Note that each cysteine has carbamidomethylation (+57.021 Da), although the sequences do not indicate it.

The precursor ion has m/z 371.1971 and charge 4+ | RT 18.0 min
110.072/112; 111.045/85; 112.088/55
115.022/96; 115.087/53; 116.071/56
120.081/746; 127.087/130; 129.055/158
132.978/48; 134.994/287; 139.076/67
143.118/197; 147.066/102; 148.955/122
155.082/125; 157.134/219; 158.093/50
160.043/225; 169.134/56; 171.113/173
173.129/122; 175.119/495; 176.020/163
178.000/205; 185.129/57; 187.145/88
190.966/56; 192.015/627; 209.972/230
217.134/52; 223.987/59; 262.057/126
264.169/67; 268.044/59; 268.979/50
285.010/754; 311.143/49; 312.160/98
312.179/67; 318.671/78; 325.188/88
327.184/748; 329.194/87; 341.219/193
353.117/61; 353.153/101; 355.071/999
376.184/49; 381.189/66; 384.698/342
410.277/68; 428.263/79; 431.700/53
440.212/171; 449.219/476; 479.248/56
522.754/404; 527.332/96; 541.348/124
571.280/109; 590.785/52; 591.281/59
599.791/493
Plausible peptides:
1. VAIGPFEDGRQHR 99%
Monoisotopic mass: 1480.7535 Da
Bond coverage: 9 of 12
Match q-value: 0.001
Taxon: Candidatus Nitrospira
Stretches of unproven order: V1-A2, G9-Q11
Ions assigned: [(110.07, "imm(H)"), (112.09, "imm(R-NH3)"), (120.08, "imm(F)"), (127.09, "int GP-CO"), (143.12, "a2"), (155.08, "int GP"), (157.13, "int AI-CO"), (158.09, "y1-NH3"), (171.11, "b2"), (175.12, "y1"), (185.13, "int AI"), (312.18, "y2"), (318.67, "y5-NH3++"), (327.18, "y5++"), (341.22, "b4"), (376.18, "y6-NH3++"), (381.19, "y9+++"), (384.70, "y6++"), (440.21, "y7-H2O++"), (449.22, "y7++"), (479.25, "int GRQH"), (522.75, "y8++"), (571.28, "y9++"), (590.79, "y10-H2O++"), (591.28, "y10-NH3++"), (599.79, "y10++")]

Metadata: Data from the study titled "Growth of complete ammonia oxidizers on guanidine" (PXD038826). The sample originates from Candidatus Nitrospira inopinata. Digestion of the proteins employed trypsin. These are HCD spectra acquired on Q Exactive HF.